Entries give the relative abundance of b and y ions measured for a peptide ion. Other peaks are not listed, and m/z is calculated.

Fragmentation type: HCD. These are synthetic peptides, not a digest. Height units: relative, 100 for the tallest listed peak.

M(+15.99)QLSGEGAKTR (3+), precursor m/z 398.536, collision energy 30
175.12 11 y1
202.63 3 y3^2
238.15 3 y4^2
266.66 26 y5^2
276.10 9 b2
276.17 18 y2
331.19 6 y6^2
359.70 32 y7^2
389.19 4 b3
403.21 100 y8^2
404.26 22 y3
459.75 27 y9^2
475.30 8 y4
523.78 1 y10^2
532.32 43 y5
661.36 8 y6
718.38 20 y7
805.42 27 y8

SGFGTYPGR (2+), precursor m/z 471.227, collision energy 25
145.06 7 b2
175.12 2 y1
232.14 2 y2
246.63 1 y4^2
292.13 13 b3
297.16 1 y5^2
329.19 39 y3
349.15 5 b4
399.20 15 y7^2
427.71 1 y8^2
450.20 3 b5
492.26 33 y4
593.30 31 y5
613.26 1 b6
650.33 100 y6
797.39 10 y7
854.42 3 y8

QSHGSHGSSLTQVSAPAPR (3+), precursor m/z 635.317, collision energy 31
175.12 4 y1
216.10 2 b2
220.63 6 y4^2
256.15 2 y5^2
272.17 5 y2
299.67 1 y6^2
343.21 1 y3
353.16 1 b3
389.66 4 b8^2
433.18 9 b9^2
440.26 49 y4
489.72 5 b10^2
511.30 22 y5
540.25 15 b11^2
598.33 100 y6
604.28 18 b12^2
653.81 15 b13^2
697.40 47 y7
776.40 1 y16^2
825.46 27 y8
844.93 4 y17^2
888.44 2 y18^2
926.51 17 y9
978.44 4 b10
1079.49 2 b11
1126.62 2 y11

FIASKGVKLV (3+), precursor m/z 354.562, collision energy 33
118.09 46 y1
231.17 49 y2
261.16 14 b2
322.23 39 y6^2
359.27 87 y3
365.74 46 y7^2
401.26 40 y8^2
457.81 6 y9^2
458.33 11 y4
515.36 100 y5
643.45 33 y6
730.48 30 y7
801.52 25 y8

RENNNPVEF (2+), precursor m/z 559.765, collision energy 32
166.09 29 y1
295.13 3 y2
314.64 30 b5^2
363.17 7 b6^2
514.24 11 b4
628.28 100 b5
824.40 32 b7
953.44 16 b8

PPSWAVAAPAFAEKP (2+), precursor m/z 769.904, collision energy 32
116.07 19 y1
244.17 33 y2
282.14 9 b3
468.22 23 b4
539.26 23 b5
638.33 26 b6
709.37 33 b7
721.38 22 y14^2
759.40 12 y7
780.40 100 b8
901.48 11 y9
948.49 78 b10
1095.56 28 b11
1166.60 24 b12
1295.64 38 b13

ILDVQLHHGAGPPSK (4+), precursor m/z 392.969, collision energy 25
147.11 12 y1
214.63 6 y4^2
227.18 17 b2
234.14 11 y2
243.14 2 y5^2
331.20 36 y3
338.52 1 b9^3
342.20 9 b3
375.70 15 y8^2
376.87 3 y11^3
381.21 3 b11^3
409.89 20 y12^3
428.25 14 y4
441.27 4 b4
444.23 34 y9^2
448.23 54 y13^3
485.27 18 y5
485.93 87 y14^3
500.77 43 y10^2
507.28 5 b9^2
542.80 3 b10^2
564.80 59 y11^2
569.33 4 b5
571.31 35 b11^2
613.33 20 y7
614.33 92 y12^2
619.84 4 b12^2
671.85 100 y13^2
750.39 21 y8
887.45 8 y9
1000.53 5 y10

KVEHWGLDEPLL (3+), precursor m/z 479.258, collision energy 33
132.10 100 y1
228.17 3 b2
245.19 8 y2
247.64 1 b4^2
340.68 1 b5^2
342.24 2 y3
357.21 5 b3
369.19 7 b6^2
425.73 11 b7^2
483.25 98 b8^2
494.27 18 b4
547.77 96 b9^2
596.29 34 b10^2
652.84 2 b11^2
680.35 9 b5
737.37 5 b6
850.46 9 b7
965.48 9 b8
1094.53 11 b9